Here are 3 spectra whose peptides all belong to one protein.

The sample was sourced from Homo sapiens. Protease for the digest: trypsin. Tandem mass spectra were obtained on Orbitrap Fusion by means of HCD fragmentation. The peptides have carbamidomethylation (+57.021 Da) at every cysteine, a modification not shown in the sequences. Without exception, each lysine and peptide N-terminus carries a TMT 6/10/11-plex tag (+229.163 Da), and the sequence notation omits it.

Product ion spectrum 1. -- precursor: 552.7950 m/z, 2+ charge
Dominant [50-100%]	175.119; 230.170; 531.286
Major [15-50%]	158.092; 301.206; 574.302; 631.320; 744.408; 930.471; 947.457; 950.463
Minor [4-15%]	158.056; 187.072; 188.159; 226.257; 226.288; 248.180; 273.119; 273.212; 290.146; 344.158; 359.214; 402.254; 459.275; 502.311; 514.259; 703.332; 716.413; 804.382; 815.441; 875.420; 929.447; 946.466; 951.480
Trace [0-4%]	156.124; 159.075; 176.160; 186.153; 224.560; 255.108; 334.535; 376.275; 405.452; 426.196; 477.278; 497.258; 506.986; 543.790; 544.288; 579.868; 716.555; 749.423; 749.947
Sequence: ATGDGLADR [very strong, 99%]
Assigned peaks: 175.119 y1, 290.146 y2, 531.286 y5, 703.332 y7, 804.382 y8, 301.206 b1, 402.254 b2, 459.275 b3, 574.302 b4, 631.320 b5, 744.408 b6, 815.441 b7, 930.471 b8, 158.092 y1-NH3, 273.119 y2-NH3, 344.158 y3-NH3, 514.259 y5-NH3, 273.212 a1, 716.413 a6, 543.790 precursor-H2O++, 159.075 int(TG), 187.072 int(AD), 230.170 tag ion, 544.288 precursor-H2O++ isotope

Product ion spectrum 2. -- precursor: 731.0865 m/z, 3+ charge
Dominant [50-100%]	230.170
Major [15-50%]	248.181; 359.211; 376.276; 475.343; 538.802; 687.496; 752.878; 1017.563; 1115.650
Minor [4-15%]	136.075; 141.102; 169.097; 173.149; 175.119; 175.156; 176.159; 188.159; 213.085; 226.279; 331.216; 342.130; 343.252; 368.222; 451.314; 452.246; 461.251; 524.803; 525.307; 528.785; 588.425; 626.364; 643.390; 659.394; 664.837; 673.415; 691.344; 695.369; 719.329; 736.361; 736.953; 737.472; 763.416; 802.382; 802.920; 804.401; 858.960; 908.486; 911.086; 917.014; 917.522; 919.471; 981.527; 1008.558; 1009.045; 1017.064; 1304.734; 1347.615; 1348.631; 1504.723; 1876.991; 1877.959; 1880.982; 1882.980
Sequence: ESGSEKPSEDVLVK [very strong, 99%]
Assigned peaks: 376.276 y1, 475.343 y2, 588.425 y3, 687.496 y4, 1115.650 y8, 736.953 y9++, 917.014 y13++, 359.211 b1, 719.329 b5, 538.802 b6++, 695.369 b9++, 1504.723 b10, 752.878 b10++, 858.960 b12++, 908.486 b13++, 331.216 a1, 691.344 a5, 230.170 tag ion, 917.522 y13++ isotope

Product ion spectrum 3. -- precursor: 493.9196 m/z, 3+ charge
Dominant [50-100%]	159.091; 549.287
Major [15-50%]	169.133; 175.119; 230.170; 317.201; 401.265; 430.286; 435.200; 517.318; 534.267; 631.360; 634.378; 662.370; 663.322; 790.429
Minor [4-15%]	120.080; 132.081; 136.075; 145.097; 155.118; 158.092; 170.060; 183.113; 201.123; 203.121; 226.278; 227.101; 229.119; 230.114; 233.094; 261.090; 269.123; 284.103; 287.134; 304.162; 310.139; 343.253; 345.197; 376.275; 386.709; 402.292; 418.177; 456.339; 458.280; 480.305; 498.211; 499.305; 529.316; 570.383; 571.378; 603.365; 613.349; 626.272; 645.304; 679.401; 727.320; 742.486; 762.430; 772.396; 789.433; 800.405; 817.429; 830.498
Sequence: SISNWEVMER [very strong, 99%]
Assigned peaks: 175.119 y1, 304.162 y2, 435.200 y3, 534.267 y4, 317.201 b1, 430.286 b2, 517.318 b3, 631.360 b4, 817.429 b5, 158.092 y1-NH3, 287.134 y2-NH3, 418.177 y3-NH3, 645.304 y5-H2O, 499.305 b3-H2O, 613.349 b4-H2O, 800.405 b5-NH3, 402.292 a2, 603.365 a4, 183.113 int(IS-H2O), 201.123 int(IS), 229.119 int(EV), 233.094 int(ME-CO), 261.090 int(ME), 159.091 imm(W), 230.170 tag ion

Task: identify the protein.
A-kinase anchor protein 17A (AKAP17A, Q02040).

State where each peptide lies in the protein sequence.
SISNWEVMER (45-54), ESGSEKPSEDVLVK (163-176), ATGDGLADR (590-598).

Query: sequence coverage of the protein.
That is 33 of 695 residues, so 5%.